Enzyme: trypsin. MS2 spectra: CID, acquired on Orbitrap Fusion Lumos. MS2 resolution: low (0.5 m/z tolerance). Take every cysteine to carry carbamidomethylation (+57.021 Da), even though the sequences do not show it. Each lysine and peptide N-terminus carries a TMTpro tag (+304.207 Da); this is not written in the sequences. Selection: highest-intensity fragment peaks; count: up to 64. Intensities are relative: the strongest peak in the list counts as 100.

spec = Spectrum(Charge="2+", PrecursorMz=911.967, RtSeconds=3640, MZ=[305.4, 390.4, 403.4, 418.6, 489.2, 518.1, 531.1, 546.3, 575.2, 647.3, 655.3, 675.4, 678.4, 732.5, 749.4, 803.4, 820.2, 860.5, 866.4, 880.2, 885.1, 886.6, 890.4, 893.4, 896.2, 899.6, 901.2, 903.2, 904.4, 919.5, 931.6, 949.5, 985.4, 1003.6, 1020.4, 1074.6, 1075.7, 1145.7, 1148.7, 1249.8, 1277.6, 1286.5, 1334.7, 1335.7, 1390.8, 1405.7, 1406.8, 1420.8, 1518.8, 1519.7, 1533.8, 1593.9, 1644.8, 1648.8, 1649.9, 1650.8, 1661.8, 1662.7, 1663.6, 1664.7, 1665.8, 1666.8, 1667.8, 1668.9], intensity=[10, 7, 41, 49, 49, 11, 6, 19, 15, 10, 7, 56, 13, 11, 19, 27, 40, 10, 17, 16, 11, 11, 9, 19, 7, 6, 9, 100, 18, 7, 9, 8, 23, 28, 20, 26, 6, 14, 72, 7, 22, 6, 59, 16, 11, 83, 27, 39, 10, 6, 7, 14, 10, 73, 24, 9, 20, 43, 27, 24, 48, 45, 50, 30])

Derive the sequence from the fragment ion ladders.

The neutral mass is 1821.919 Da for the 2+ precursor at m/z 911.967.

The y ions, taken from the C-terminus, build up from water plus a proton (19.018):
y(n) 403.4: +384.4 = a stretch that the mass alone does not identify
y(n) 518.1: +114.7 = D
y(n) 678.4: +160.3 = C(+57.02)
y(n) 749.4: +71.0 = A
y(n) 820.2: +70.8 = A
y(n) 919.5: +99.3 = V
y(n) 1020.4: +100.9 = T
y(n) 1148.7: +128.3 = a gap (could be Q, or A + G, in either order)
y(n) 1277.6: +128.9 = E
y(n) 1334.7: +57.1 = G
y(n) 1405.7: +71.0 = A
Delta (MH+ - last y): 417.2 = L/I with the terminal +304.21

The b series goes from the N-terminus, and its starting value is a proton (1.007):
b1 418.6: +417.6 = L/I with the terminal +304.21
b2 489.2: +70.6 = A
b(n) 675.4: +186.2 = a gap (could be W, or A + D, or E + G, or S + V, in either order)
b(n) 732.5: +57.1 = G
b(n) 803.4: +70.9 = A
b(n) 1003.6: +200.2 = a gap (could be A + E, or L/I + S, or T + V, in either order)
b(n) 1074.6: +71.0 = A
b(n) 1145.7: +71.1 = A
b(n) 1420.8: +275.1 = a gap (could be C(+57.02) + D, or F + Q, or M(+15.99) + Q, in either order)
b(n) 1533.8: +113.0 = L/I
b(n) 1648.8: +115.0 = D
Subtracting water and the last b ion from MH+: 156.1 = R

The peptide matched here is LAGEGATVAACDLDR; its mass is calculated as 1821.922 Da. Caveat: nothing in these steps tells L from I.

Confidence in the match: 99%
Marked peaks: 403.4 -> y3, 518.1 -> y4, 678.4 -> y5, 749.4 -> y6, 820.2 -> y7, 919.5 -> y8, 1020.4 -> y9, 1148.7 -> y11, 575.2 -> y11^2, 1277.6 -> y12, 1334.7 -> y13, 1405.7 -> y14, 418.6 -> b1, 489.2 -> b2, 675.4 -> b4, 732.5 -> b5, 803.4 -> b6, 1003.6 -> b8, 1074.6 -> b9, 1145.7 -> b10, 1420.8 -> b12, 1533.8 -> b13, 1648.8 -> b14, 886.6 -> b7-H2O, 390.4 -> a1, 647.3 -> a4, 546.3 -> b3 or y10^2, 903.2 -> prec-H2O^2, 1075.7 -> b9 13C, 1335.7 -> y13 13C, 1406.8 -> y14 13C, 1649.9 -> b14 13C